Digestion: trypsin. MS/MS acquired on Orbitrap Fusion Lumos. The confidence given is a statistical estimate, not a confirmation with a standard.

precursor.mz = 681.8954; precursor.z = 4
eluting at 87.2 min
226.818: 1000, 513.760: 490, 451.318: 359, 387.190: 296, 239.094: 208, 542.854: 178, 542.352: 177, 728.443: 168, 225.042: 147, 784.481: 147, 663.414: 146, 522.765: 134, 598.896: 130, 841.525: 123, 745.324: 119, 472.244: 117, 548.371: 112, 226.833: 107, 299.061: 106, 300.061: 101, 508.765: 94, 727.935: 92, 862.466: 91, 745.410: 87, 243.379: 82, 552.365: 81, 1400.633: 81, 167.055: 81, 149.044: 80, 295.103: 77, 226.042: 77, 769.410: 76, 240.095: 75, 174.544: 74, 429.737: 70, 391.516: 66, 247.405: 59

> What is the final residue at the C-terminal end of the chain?
K (lysine).

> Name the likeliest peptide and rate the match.
[TMTpro]-HSEDLGTLLEELAEK[TMTpro]K[TMTpro] (very high)

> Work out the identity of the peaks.
387.190 b4++; 451.318 y1+; 472.244 b6++; 513.760 b7-H2O++; 522.765 b7++; 542.352 y4++; 542.854 y4++ 13C; 598.896 y5++; 663.414 y6++; 727.935 y7++; 784.481 y8++

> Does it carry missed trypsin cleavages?
The count is 1, after K15.

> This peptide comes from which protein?
Glutamate-ammonia-ligase adenylyltransferase (glnE, Q6MRB3), residues 452 to 467.

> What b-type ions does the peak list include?
b4, b6 and b7.

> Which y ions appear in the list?
y1, y4, y5, y6, y7 and y8.